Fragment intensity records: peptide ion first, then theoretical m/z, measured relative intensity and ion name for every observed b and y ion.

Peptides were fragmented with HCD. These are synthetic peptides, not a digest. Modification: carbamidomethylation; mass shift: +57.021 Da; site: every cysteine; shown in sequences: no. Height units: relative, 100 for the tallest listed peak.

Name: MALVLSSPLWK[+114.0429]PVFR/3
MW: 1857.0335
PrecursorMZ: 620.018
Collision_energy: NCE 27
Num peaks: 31
175.1190 5 y1
203.0849 74 b2
259.6579 5 y4++
316.1689 65 b3
322.1874 4 y2
380.7269 7 y5++
415.2374 22 b4
421.2558 2 y3
473.7665 19 y6++
518.3085 92 y4
528.3214 6 b5
530.3085 2 y7++
578.8349 100 y8++
615.3535 3 b6
622.3510 43 y9++
665.8669 33 y10++
702.3855 3 b7
722.4090 81 y11++
760.4464 43 y5
771.9432 53 y12++
799.4382 2 b8
828.4852 34 y13++
864.0038 18 y14++
912.5223 5 b9
946.5258 39 y6
1059.6099 7 y7
1156.6626 39 y8
1243.6946 8 y9
1330.7267 14 y10
1340.7395 1 b11
1443.8107 3 y11

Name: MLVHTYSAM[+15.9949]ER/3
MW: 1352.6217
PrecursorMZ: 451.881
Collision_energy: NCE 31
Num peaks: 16
175.1190 17 y1
245.1318 16 b2
261.6207 1 y4++
304.1616 12 y2
451.1969 27 y3
452.2233 2 b8++
481.2592 6 b4
505.7216 100 y8++
522.2341 24 y4
555.2559 20 y9++
582.3068 8 b5
609.2661 70 y5
611.7979 35 y10++
772.3294 57 y6
873.3771 84 y7
1010.4360 12 y8

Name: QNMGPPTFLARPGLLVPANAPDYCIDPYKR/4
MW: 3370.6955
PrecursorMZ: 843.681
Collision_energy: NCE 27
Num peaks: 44
175.1190 9 y1
243.1088 51 b2
282.1686 16 y4++
303.2139 2 y2
374.1493 22 b3
431.1707 13 b4
476.2395 4 y7++
557.7711 22 y8++
560.5997 16 y14+++
563.3300 65 y4
663.8110 71 y10++
678.3569 16 y5
699.3295 15 y11++
756.3510 11 y12++
772.4037 4 y20+++
791.4410 9 y6
791.8696 5 y13++
796.0827 7 y21+++
797.4321 5 b15++
833.7774 13 y22+++
840.3959 100 y14++
846.9664 13 b16++
882.8002 9 y23+++
889.9302 5 y15++
916.4828 7 y24+++
931.0113 2 b18++
946.4722 2 y16++
948.8337 25 y25+++
951.4717 13 y7
981.1846 65 y26+++
988.0327 2 b19++
1000.1918 36 y27+++
1023.5513 4 b20++
1043.8719 15 y28+++
1080.0514 5 y19++
1081.8862 4 y29+++
1114.5350 11 y8
1229.5619 4 y9
1326.6147 47 y10
1397.6519 5 y11
1422.7469 5 y25++
1511.6947 2 y12
1679.7847 11 y14
1692.9254 2 b16

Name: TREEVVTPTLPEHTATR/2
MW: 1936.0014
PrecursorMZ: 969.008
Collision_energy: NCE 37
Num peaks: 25
175.1190 61 y1
258.1561 22 b2
276.1666 11 y2
347.2037 11 y3
387.1987 17 b3
448.2514 11 y4
516.2413 50 b4
585.3104 78 y5
615.3097 22 b5
714.3781 28 b6
795.9097 6 b14++
811.4057 50 y7
815.4258 28 b7
912.4785 6 b8
924.4897 17 y8
1013.5262 17 b9
1025.5375 6 y9
1122.5902 100 y10
1126.6102 39 b10
1223.6631 39 b11
1322.7063 39 y12
1352.7056 44 b12
1421.7747 28 y13
1550.8173 11 y14
1679.8599 17 y15

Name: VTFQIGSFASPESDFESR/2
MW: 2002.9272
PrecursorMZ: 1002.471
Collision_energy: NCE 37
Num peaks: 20
175.1190 28 y1
201.1234 36 b2
262.1510 62 y2
348.1918 6 b3
391.1936 9 y3
476.2504 23 b4
538.2620 100 y4
589.3344 4 b5
653.2889 7 y5
740.3210 35 y6
869.3635 5 y7
966.4163 75 y8
1053.4484 57 y9
1124.4855 55 y10
1271.5538 28 y11
1358.5859 26 y12
1415.6074 92 y13
1528.6914 25 y14
1656.7500 3 y15
1803.8184 2 y16

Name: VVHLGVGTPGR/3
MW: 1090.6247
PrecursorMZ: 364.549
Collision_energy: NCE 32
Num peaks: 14
165.1002 35 y3++
175.1190 33 y1
199.1441 2 b2
232.1404 28 y2
329.1932 100 y3
336.2030 35 b3
430.2408 4 y4
449.2871 6 b4
487.2623 14 y5
506.3085 22 b5
605.3770 4 b6
643.3522 3 y7
662.3984 6 b7
756.4363 2 y8

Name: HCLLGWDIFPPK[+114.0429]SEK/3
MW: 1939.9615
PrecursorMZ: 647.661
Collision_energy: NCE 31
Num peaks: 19
147.1128 6 y1
298.0968 5 b2
351.6927 2 y5++
384.1865 4 b6++
400.2191 45 y6++
411.1809 6 b3
441.7000 4 b7++
473.7533 6 y7++
524.2650 15 b4
581.2864 12 b5
605.3253 4 y4
702.3781 26 y5
767.3657 9 b6
799.4308 100 y6
882.3927 66 b7
946.4993 22 y7
995.4767 32 b8
1059.5834 3 y8
1142.5452 7 b9

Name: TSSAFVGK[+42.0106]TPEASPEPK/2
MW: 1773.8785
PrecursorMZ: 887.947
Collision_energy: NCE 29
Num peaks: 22
189.0870 4 b2
244.1656 18 y2
276.1190 3 b3
347.1561 10 b4
470.2609 22 y4
494.2245 15 b5
557.2930 19 y5
593.2930 9 b6
628.3301 10 y6
641.3379 2 y12++
714.8721 2 y13++
757.3727 2 y7
820.4199 3 b8
854.4254 57 y8
921.4677 3 b9
955.4731 39 y9
1125.5786 15 y10
1182.6001 100 y11
1281.6685 35 y12
1428.7369 11 y13
1499.7740 2 y14
1586.8060 1 y15

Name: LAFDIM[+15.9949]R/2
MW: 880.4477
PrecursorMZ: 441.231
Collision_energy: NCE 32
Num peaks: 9
175.1190 24 y1
185.1284 78 b2
322.1544 12 y2
349.1705 10 y5++
435.2384 60 y3
447.2238 2 b4
550.2654 70 y4
697.3338 100 y5
768.3709 54 y6

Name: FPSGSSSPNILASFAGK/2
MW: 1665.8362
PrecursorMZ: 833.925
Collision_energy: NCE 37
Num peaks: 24
147.1128 43 y1
204.1343 100 y2
245.1284 51 b2
275.1714 76 y3
332.1605 16 b3
389.1819 11 b4
422.2398 43 y4
476.2140 14 b5
509.2718 83 y5
563.2460 7 b6
580.3090 78 y6
650.2780 11 b7
693.3930 67 y7
760.3912 6 y16++
806.4771 11 y8
861.3737 40 b9
920.5200 7 y9
974.4578 32 b10
1017.5728 81 y10
1104.6047 19 y11
1191.6368 20 y12
1278.6688 8 y13
1335.6903 14 y14
1422.7223 27 y15

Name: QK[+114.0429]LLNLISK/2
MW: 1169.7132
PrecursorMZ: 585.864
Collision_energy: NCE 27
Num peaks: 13
147.1128 35 y1
234.1448 100 y2
347.2289 28 y3
371.2037 13 b2
460.3130 19 y4
484.2878 5 b3
521.8346 8 y8++
574.3559 49 y5
687.4399 54 y6
711.4148 6 b5
800.5240 94 y7
824.4988 15 b6
937.5829 7 b7

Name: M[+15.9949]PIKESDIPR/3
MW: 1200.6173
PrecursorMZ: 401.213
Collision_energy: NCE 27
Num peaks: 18
136.5895 4 y2++
175.1190 11 y1
193.1315 2 y3++
245.0954 2 b2
272.1717 100 y2
294.1610 1 y5++
358.1795 3 b3
385.2558 31 y3
409.1917 3 b7++
422.7298 17 y7++
479.2718 12 y8++
500.2827 16 y4
527.7982 36 y9++
587.3148 20 y5
716.3574 16 y6
817.3760 4 b7
844.4523 13 y7
957.5364 1 y8

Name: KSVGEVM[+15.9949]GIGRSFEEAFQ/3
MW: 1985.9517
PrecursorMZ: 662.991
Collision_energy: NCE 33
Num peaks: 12
147.0764 100 y1
216.1343 2 b2
294.1448 24 y2
315.2027 2 b3
501.2667 2 b5
600.3351 3 b6
682.8532 2 b13++
747.3705 8 b7
804.3920 1 b8
811.8958 14 b15++
847.4143 19 b16++
920.9485 4 b17++

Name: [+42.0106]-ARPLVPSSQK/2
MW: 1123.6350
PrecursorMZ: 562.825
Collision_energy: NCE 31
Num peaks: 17
147.1128 20 y1
270.1561 25 b2
275.1714 7 y2
338.7107 2 b6++
362.2034 9 y3
382.2267 1 b7++
428.2504 3 y8++
449.2354 4 y4
480.2929 11 b4
546.2882 46 y5
579.3613 100 b5
645.3566 4 y6
676.4141 2 b6
763.4461 19 b7
850.4781 26 b8
855.4935 11 y8
978.5367 23 b9